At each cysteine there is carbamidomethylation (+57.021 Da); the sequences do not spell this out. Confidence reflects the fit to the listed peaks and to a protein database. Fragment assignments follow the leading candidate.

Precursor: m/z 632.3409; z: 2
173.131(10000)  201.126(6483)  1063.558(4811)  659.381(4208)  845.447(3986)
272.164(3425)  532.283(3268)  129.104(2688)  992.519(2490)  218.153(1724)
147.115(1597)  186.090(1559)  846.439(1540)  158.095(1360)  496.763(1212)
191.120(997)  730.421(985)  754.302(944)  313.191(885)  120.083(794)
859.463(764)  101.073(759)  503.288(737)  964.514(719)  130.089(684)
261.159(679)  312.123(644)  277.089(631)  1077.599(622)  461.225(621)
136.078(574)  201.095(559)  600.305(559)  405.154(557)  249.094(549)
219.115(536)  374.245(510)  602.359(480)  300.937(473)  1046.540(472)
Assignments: 147.12 = y1+, 218.15 = y2+, 659.38 = y6+, 845.45 = y8+, 992.52 = y9+, 496.76 = y9++, 1063.56 = y10+, 532.28 = y10++, 201.13 = b2+, 272.16 = b3+, 1046.54 = b10+, 129.10 = y1-H2O+, 130.09 = y1-NH3+, 173.13 = a2+, 191.12 = int. AF-CO, 219.12 = int. AF, 313.19 = int. PSK, 120.08 = Imm-F
Candidate peptides: {"TVAFGEPSKEAK": "near certain, 99%"}
Elemental formula: C56H90N14O19; Calculated mass: 1262.6507 Da; Precursor mass error: +13.1 ppm; Intensity explained: 75%; Bond coverage: 6 of 11; Neutral mass: 1262.667 Da; Order taken from the database: T1-V2, G5-E6, P7-E10

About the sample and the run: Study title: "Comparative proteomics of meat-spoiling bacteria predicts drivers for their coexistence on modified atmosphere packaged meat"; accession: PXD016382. Conditions of this sample: material: bacterial cells; medium: meat simulation medium; time: exponential growth phase. Proteins were digested with trypsin. Acquired on Q Exactive HF-X with HCD.